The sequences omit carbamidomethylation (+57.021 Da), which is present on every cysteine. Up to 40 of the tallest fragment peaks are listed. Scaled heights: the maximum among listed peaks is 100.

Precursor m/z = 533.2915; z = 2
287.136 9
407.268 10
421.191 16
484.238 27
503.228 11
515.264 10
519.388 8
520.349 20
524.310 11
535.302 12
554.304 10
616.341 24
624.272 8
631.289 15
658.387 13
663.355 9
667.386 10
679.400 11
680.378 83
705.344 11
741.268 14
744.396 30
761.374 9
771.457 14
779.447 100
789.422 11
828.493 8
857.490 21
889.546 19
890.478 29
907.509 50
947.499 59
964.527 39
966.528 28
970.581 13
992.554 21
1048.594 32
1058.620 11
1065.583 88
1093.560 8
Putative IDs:
1. TGQVCLFLK, 0.99
Modified residues: only the fixed ones
Molecular formula: C48H80N12O13S
Calculated mass: 1064.5689 Da
Error: -0.4 ppm
Matched intensity: 46%
Backbone bonds with an ion: 6 of 8
Measured neutral mass: 1064.568 Da
Residues the ladder does not order: F7-K9
Interpreted peaks:
- b3, 287.136
- y3, 407.268
- int. CLF, 421.191
- y4, 520.349
- y5-NH3, 663.355
- y5, 680.378
- y6, 779.447
- y7-NH3, 890.478
- y7, 907.509
- y8-NH3, 947.499
- y8, 964.527

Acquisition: Sample from Mus musculus. Sample details: extract: BONCAT-labelled protein enrichment (DBCO beads). Digestion was done with trypsin. Spectrometer: timsTOF Pro.